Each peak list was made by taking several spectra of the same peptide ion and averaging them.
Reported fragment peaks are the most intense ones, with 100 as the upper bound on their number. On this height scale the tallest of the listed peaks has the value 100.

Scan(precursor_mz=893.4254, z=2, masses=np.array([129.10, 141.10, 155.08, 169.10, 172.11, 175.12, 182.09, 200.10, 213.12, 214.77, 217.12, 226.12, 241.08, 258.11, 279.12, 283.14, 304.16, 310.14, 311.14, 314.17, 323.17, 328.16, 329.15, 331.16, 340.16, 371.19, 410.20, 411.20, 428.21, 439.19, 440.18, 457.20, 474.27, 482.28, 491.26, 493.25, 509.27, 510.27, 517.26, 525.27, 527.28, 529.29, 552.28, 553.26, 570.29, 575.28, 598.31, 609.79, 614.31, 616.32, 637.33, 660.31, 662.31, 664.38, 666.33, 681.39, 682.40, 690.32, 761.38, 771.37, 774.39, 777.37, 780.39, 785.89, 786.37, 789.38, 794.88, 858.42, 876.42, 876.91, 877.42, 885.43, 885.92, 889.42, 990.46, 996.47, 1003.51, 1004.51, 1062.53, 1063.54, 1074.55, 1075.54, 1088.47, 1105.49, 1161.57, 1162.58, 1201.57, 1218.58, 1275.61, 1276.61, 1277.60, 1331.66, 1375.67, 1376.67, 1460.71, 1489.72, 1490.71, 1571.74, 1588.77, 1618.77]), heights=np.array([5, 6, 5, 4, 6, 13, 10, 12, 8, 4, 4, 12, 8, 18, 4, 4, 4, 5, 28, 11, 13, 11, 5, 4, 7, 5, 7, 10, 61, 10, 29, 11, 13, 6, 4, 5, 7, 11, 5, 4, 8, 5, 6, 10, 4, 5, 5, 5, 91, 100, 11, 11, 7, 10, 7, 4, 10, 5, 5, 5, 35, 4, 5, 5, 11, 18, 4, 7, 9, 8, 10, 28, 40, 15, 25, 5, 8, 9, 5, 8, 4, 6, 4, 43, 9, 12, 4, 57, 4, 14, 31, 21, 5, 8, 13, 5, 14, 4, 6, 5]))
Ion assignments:
y7 789.38
y12 1276.61
y1 175.12
y11+i 1162.58
b5 510.27
y6 660.31
b4 411.20
y11 1161.57
y9+i 1004.51
y9 1003.51
a2 141.10
a5 482.28
b5-NH3 493.25
y7-H2O 771.37
y13 1375.67
y14 1489.72
y10 1074.55
b2 169.10
Candidate peptides:
1. APQNVDSALTQ(deam)GPEMAR	strong
PTMs: deamidation on Q11 | Share of listed intensity explained: 12% | Bond coverage: 10 of 16 | Source protein: Soluble lytic murein transglycosylase (slt, P0AGC3) | Location: 398-414 | Order not fixed by the main ion series: A1-P2, L9-T10, G12-A16

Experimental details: The specimen is from Escherichia coli. The experiment used HCD for fragmentation.